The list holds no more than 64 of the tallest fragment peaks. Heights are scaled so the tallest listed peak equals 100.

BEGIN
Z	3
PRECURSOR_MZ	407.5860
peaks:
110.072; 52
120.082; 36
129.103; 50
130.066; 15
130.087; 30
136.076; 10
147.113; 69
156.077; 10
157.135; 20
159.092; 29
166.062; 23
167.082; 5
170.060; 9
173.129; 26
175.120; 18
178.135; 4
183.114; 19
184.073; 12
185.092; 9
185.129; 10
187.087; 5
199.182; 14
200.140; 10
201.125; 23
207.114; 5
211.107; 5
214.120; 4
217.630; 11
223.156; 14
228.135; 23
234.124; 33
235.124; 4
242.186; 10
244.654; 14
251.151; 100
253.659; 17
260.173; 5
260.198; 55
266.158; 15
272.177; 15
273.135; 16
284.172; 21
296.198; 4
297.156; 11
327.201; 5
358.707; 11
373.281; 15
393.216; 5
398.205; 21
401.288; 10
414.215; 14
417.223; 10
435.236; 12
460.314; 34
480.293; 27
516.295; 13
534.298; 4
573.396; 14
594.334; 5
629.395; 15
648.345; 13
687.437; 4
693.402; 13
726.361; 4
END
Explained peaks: 147.113: y1 | 260.198: y2 | 373.281: y3 | 460.314: y4 | 573.396: y5 | 687.437: y6 | 251.151: b2 | 435.236: b4 | 534.298: b5 | 648.345: b6 | 129.103: y1-H2O | 130.087: y1-NH3 | 242.186: y2-H2O | 417.223: b4-H2O | 516.295: b5-H2O | 223.156: a2 | 327.201: int. VNL | 398.205: int. PSVN | 110.072: H immonium
Assignment: LHPSVNLSILK (0.99)
Elemental formula: C56H97N15O15 | Calculated monoisotopic mass: 1219.7289 Da | Explained intensity: 46% | Bonds covered: 8 of 10 | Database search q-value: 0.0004 | Protein match: NADP-specific glutamate dehydrogenase (gdh, P00369) | Residues: 83-93 | Species: Neurospora crassa | Measured neutral mass: 1219.736 Da

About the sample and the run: The sample is from Neurospora crassa. The protein sample was treated with trypsin for digestion. Instrument: Q Exactive.